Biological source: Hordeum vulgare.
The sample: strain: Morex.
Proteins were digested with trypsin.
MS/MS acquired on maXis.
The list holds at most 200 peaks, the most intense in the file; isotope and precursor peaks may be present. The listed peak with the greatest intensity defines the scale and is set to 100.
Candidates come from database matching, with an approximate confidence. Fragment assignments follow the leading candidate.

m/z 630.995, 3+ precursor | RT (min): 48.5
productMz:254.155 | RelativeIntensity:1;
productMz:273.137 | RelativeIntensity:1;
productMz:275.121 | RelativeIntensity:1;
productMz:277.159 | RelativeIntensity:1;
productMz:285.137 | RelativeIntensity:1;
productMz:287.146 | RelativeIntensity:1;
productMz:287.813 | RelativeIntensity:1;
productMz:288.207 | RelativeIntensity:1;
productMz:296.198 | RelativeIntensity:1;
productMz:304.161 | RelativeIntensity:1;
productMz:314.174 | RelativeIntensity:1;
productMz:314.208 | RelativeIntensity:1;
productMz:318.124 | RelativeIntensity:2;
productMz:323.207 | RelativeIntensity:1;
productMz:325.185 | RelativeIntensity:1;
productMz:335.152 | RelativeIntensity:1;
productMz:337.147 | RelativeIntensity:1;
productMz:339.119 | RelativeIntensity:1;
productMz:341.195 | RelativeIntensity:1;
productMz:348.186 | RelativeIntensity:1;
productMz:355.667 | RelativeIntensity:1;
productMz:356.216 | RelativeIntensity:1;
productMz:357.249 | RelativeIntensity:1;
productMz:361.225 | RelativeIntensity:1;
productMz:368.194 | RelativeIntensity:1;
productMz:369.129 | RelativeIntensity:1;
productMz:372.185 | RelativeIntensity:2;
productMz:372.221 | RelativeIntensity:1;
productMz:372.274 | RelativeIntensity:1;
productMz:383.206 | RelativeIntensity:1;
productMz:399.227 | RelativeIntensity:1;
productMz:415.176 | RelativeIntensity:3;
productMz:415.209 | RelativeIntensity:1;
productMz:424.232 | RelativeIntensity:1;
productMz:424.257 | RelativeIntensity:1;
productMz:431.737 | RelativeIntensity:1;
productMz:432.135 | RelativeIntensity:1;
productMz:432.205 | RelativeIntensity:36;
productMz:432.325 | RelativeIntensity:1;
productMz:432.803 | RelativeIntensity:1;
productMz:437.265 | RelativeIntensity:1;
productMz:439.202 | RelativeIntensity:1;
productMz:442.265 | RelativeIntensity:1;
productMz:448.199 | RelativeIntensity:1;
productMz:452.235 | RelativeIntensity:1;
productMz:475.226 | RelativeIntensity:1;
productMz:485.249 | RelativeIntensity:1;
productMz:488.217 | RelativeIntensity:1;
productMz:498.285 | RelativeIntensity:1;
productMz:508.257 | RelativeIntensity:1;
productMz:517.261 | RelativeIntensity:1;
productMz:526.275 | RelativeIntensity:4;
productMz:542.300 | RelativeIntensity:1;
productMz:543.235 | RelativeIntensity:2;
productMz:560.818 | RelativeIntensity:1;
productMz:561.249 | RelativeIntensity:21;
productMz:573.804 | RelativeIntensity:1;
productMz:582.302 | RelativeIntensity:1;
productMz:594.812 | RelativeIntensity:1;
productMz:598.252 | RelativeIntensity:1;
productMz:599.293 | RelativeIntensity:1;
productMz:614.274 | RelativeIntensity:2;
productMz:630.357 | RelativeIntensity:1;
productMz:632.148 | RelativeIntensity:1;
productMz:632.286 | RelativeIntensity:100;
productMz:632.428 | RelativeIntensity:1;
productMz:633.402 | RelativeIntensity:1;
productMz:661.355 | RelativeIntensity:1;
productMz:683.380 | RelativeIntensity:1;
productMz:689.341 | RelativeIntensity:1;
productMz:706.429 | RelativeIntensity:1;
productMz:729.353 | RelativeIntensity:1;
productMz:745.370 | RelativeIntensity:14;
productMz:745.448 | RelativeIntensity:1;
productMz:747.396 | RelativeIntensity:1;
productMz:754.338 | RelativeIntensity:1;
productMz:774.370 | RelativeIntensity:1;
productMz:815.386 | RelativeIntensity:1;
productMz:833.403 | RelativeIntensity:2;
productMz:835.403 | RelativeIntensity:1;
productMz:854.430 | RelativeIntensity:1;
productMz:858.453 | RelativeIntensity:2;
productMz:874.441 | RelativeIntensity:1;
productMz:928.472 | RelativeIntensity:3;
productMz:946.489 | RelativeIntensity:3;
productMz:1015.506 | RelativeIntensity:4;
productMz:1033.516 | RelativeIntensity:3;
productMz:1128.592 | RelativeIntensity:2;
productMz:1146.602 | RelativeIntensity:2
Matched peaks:
285.137: internal-FH
296.198: internal-ISL-H2O
314.174: internal-IAE
314.208: internal-ISL
318.124: y2-NH3
335.152: y2
415.176: y3-NH3
432.205: y3
448.199: internal-FHY
498.285: a5
508.257: b10-H2O 2+
517.261: b10 2+
526.275: b5
543.235: y4-H2O
561.249: y4
573.804: b11 2+
614.274: y5-H2O
689.341: b6
745.370: y6
815.386: b8-H2O
833.403: b8
858.453: y7
928.472: b9-H2O
946.489: b9
1015.506: b10-H2O
1033.516: b10
1128.592: b11-H2O
1146.602: b11
Rank 1: AAVFHYGSISLIAEPC(+57.02)R
Match probability: 0.99
Other contenders: none
Elemental formula: C85H131N23O24S
Intensity explained: 44%
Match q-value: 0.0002
Residues the ladder does not order: A1-H5, G7-S8, I12-A13, C16-R17